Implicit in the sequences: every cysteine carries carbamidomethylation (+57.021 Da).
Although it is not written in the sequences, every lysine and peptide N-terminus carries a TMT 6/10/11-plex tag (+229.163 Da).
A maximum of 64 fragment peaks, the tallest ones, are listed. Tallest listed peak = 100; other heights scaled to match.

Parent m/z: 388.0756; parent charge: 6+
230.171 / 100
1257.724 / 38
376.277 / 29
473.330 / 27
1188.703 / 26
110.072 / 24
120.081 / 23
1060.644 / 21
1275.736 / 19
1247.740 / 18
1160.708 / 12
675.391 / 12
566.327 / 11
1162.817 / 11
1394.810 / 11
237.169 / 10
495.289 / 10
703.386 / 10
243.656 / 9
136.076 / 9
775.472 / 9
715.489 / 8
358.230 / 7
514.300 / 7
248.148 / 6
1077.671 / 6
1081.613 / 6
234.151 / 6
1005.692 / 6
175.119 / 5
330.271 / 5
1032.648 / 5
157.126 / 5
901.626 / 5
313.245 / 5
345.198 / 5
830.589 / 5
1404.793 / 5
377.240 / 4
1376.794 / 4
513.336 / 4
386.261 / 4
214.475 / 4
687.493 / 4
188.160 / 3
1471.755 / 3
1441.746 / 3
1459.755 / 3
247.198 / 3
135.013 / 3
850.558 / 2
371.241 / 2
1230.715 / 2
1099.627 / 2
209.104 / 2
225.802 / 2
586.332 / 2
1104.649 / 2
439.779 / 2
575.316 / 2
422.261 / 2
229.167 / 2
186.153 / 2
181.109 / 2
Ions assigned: 376.277 -> y1 +K; 473.330 -> y2 +P; 237.169 -> y2²⁺; 830.589 -> y3 +K; 901.626 -> y4 +A; 358.230 -> b1 +Q; 495.289 -> b2 +H; 248.148 -> b2²⁺; 566.327 -> b3 +A; 703.386 -> b4 +H; 1060.644 -> b5 +K; 1188.703 -> b6 +Q; 1275.736 -> b7 +S; 1257.724 -> b7-H2O; 1404.793 -> b8-H2O; 675.391 -> a4; 1032.648 -> a5; 1160.708 -> a6; 1247.740 -> a7; 181.109 -> internal HA-CO; 209.104 -> internal HA; 110.072 -> Imm-H; 120.081 -> Imm-F; 230.171 -> cleaved tag
Candidate: QHAHKQSFAKPK
Estimated confidence: confident
Monoisotopic mass: 2322.4096 Da | Explained intensity: 70% | Bonds covered: 11 of 11 | From protein: Twinfilin-1 (TWF1, Q12792) | Location: 316-327 | Measured neutral mass: 2322.410 Da

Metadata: Sample origin: Homo sapiens. Digest: trypsin. The data come from Q Exactive HF-X. The software merged each recognised isotope cluster into one peak at charge 1.